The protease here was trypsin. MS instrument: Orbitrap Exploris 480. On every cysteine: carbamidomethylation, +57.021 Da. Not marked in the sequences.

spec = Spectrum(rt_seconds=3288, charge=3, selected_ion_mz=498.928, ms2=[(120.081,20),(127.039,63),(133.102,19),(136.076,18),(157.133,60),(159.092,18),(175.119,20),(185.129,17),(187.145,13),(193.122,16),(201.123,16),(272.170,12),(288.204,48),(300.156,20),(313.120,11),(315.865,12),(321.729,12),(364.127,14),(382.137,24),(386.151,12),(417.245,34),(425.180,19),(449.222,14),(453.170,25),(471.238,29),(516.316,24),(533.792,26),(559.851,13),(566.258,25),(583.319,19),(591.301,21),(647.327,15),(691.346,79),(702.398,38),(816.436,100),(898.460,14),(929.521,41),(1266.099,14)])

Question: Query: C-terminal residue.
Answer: Arginine, i.e. R.

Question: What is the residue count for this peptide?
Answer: It has 12 residues.

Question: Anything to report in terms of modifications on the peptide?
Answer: No, nothing to report.

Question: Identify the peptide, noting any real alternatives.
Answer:
1. LAEDHINWVEIR (0.99)

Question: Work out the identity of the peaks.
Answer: y6 816.436, y11²⁺ 691.346, a2 157.133, y2 288.204, y7 929.521, y5 702.398, y3 417.245, y8²⁺ 533.792, int AEDH 453.170, b5 566.258, int EDH 382.137, y4 516.316, y9²⁺ 591.301, y1 175.119, W immonium 159.092, b2 185.129, int EDH-H2O 364.127

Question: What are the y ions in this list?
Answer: y1, y2, y3, y4, y5, y6, y7, y8, y9 and y11.

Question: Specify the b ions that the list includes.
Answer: b2 and b5.